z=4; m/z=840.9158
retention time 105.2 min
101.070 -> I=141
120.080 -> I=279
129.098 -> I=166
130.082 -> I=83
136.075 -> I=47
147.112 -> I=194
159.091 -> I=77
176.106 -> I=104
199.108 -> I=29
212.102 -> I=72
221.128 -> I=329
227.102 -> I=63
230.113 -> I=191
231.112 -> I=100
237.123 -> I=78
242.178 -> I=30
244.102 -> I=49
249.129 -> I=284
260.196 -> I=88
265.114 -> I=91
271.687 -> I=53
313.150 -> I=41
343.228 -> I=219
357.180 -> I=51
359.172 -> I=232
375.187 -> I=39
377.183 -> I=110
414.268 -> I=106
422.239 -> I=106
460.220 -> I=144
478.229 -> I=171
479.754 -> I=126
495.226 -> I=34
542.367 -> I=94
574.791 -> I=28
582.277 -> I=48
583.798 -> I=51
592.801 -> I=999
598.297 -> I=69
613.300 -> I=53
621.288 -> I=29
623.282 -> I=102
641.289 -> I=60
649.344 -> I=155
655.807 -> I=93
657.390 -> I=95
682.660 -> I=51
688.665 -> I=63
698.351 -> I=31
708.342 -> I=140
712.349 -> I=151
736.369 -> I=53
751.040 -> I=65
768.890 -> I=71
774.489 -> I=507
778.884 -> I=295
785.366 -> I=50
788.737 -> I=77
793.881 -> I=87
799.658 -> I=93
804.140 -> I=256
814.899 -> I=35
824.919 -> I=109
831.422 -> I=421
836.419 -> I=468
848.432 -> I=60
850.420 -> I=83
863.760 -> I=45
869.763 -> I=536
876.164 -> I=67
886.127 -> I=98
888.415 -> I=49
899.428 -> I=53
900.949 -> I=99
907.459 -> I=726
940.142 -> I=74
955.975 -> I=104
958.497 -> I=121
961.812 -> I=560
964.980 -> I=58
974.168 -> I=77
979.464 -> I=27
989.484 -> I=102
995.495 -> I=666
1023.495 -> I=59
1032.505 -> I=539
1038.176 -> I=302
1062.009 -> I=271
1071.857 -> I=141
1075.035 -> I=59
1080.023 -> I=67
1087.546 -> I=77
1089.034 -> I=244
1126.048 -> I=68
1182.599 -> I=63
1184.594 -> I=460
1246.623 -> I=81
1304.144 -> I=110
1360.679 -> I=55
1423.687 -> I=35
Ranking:
1) FTQTYLDGALKPHLM[Oxidation]SEDIPEDWDKAPVK	confident, 99%
Mods: oxidation on M15; Molecular formula: C152H230N36O48S; Theoretical neutral mass: 3359.6384 Da; Explained intensity: 74%; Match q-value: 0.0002; Order not shown by the fragments: G8-A9, P12-L14, S16-D18, A26-V28
What each peak is:
101.070  Imm-Q
120.080  Imm-F
136.075  Imm-Y
147.112  y1
159.091  Imm-W
199.108  int. PE-CO
212.102  int. TQ-H2O
221.128  a2
227.102  int. PE
230.113  int. TQ
231.112  b2-H2O
271.687  y5++
357.180  int. LDGA
359.172  b3-H2O
377.183  b3
414.268  y4
422.239  y7++
460.220  b4-H2O
478.229  b4
479.754  y8++
542.367  y5
583.798  y10-H2O++
592.801  y10++
613.300  a5
623.282  b5-H2O
641.289  b5
649.344  y11++
657.390  y6
688.665  b18+++
698.351  y12-NH3++
708.342  y18+++
736.369  b6-H2O
751.040  y19+++
778.884  y27++++
788.737  y20+++
814.899  y14++
824.919  p-CH4SO++++
831.422  y22+++
836.419  p-H2O++++
869.763  y23+++
888.415  y15++
907.459  y24+++
958.497  y8
961.812  y25+++
979.464  b9-H2O
995.495  y26+++
1023.495  b18-H2O++
1032.505  b18++
1038.176  y27+++
1062.009  y18++
1071.857  y28+++
1080.023  b19-H2O++
1087.546  y9
1089.034  b19++
1126.048  y19++
1182.599  y20++
1184.594  y10
1246.623  y22++
1304.144  y23++
1360.679  y24++

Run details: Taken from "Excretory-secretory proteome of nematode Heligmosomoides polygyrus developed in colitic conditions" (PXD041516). The sample was taken from Heligmosomoides polygyrus bakeri. Sample conditions: material: excretory-secretory products; time: L4 stage (6 days post infection). The protease here was trypsin. Measurements were performed with LTQ Orbitrap Elite as the instrument.